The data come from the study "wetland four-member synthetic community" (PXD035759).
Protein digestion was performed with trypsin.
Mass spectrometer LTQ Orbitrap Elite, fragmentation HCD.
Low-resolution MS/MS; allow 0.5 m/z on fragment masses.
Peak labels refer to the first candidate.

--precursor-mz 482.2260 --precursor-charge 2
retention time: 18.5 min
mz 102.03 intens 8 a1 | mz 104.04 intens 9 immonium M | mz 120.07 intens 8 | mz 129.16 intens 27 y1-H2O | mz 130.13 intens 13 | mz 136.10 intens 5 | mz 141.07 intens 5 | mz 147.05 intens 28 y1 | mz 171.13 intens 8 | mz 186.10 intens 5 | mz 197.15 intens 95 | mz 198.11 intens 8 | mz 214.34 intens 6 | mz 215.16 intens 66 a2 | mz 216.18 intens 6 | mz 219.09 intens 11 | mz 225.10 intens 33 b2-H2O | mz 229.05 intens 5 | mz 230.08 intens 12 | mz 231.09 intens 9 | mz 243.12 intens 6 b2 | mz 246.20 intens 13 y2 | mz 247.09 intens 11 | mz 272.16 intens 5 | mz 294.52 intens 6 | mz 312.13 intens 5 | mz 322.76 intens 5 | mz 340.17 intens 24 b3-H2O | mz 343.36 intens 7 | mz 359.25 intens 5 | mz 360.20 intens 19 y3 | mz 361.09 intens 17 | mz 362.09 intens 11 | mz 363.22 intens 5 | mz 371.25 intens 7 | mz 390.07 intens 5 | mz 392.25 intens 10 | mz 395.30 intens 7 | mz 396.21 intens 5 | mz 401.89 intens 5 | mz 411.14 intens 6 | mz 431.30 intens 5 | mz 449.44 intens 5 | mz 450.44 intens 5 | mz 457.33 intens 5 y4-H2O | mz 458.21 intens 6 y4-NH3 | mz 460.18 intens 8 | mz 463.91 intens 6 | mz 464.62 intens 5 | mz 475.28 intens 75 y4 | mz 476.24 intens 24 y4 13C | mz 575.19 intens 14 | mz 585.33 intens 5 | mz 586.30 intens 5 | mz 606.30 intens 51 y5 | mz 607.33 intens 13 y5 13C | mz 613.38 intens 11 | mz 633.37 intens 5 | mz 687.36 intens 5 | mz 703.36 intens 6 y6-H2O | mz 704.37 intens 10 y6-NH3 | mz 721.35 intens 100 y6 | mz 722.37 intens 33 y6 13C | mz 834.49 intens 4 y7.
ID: ELDMDNVK 99%
PTMs: none
Formula: C39H66N10O16S
Calculated mass: 962.4379 Da
Precursor error: -0.5 ppm
Backbone bonds with an ion: 7 of 7
Protein's organism: Ruminiclostridium cellulolyticum
Order not fixed by the main ion series: none